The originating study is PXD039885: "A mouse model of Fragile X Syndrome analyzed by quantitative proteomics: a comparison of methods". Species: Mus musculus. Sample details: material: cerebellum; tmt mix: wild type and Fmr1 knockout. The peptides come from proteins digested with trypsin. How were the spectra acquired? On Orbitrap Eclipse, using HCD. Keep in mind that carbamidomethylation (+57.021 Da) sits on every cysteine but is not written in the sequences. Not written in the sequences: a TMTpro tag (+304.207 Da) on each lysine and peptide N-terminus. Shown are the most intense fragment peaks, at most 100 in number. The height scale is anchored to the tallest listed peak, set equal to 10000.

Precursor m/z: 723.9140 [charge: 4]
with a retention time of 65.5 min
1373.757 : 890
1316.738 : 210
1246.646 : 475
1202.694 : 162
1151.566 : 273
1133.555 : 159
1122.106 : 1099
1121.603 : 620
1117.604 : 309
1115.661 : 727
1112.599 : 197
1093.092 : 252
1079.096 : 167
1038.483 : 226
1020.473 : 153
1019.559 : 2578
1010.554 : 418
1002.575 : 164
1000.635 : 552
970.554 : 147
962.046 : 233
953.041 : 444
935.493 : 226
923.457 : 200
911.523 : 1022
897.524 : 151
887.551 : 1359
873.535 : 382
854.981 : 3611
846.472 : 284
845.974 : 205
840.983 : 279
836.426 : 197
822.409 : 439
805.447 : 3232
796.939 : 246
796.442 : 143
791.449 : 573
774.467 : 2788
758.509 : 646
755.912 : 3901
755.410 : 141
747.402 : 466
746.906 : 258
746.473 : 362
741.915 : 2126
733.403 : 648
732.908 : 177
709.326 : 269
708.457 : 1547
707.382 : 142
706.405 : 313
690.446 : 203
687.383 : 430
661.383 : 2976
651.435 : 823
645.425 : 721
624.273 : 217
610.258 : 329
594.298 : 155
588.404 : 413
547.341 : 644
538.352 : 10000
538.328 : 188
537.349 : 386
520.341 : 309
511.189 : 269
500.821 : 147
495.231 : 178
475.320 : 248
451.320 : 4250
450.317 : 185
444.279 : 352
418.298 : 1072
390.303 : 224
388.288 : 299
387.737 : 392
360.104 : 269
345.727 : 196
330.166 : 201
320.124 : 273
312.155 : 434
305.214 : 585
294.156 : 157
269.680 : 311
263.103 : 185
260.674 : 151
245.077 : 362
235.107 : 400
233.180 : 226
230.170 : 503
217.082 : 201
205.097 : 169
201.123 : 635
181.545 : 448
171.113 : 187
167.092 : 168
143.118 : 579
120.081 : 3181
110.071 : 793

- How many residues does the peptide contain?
  A total of 21 residues.

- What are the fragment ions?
  451.32: y1 +K | 538.35: y2 +S | 269.68: y2^2 | 651.44: y3 +L | 708.46: y4 +G | 970.55: y6 +DF | 845.97: y13^2 | 418.30: b1 +L | 547.34: b2 +E | 661.38: b3 +N | 774.47: b4 +I | 887.55: b5 +L | 1000.64: b6 +L | 1115.66: b7 +D | 1202.69: b8 +S | 1316.74: b9 +N | 1373.76: b10 +G | 755.91: b11^2 +H | 805.45: b12^2 +V | 854.98: b13^2 +V | 911.52: b14^2 +L | 962.05: b15^2 +T | 1019.56: b16^2 +D | 1093.09: b17^2 +F | 1121.60: b18^2 +G | 520.34: y2-H2O | 260.67: y2-H2O^2 | 690.45: y4-H2O | 345.73: y4-H2O^2 | 746.91: b11-H2O^2 | 747.40: b11-NH3^2 | 796.44: b12-H2O^2 | 796.94: b12-NH3^2 | 846.47: b13-NH3^2 | 953.04: b15-H2O^2 | 1010.55: b16-H2O^2 | 1112.60: b18-H2O^2 | 390.30: a1 | 746.47: a4 | 143.12: int GL-CO | 171.11: int GL | 201.12: int LS | 205.10: int FG | 217.08: int TD | 235.11: int DF-CO | 263.10: int DF | 294.16: int GHV | 312.16: int LTD-H2O | 320.12: int DFG | 330.17: int LTD | 110.07: H immonium | 120.08: F immonium | 305.21: cleaved tag | 1122.11: b18^2 iso1

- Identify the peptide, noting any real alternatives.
  LENILLDSNGHVVLTDFGLSK
Reliability: 0.99
Other candidates: none found

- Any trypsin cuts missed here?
  It has none.

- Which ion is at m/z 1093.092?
  Peak at m/z 1093.092, assigned b17^2: the first 17 residues (LENILLDSNGHVVLTDF), charge 2+.

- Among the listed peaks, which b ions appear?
  b1, b2, b3, b4, b5, b6, b7, b8, b9, b10, b11, b12, b13, b14, b15, b16, b17 and b18.

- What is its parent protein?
  Ribosomal protein S6 kinase alpha-5 (Rps6ka5, Q8C050), residues 179 to 199.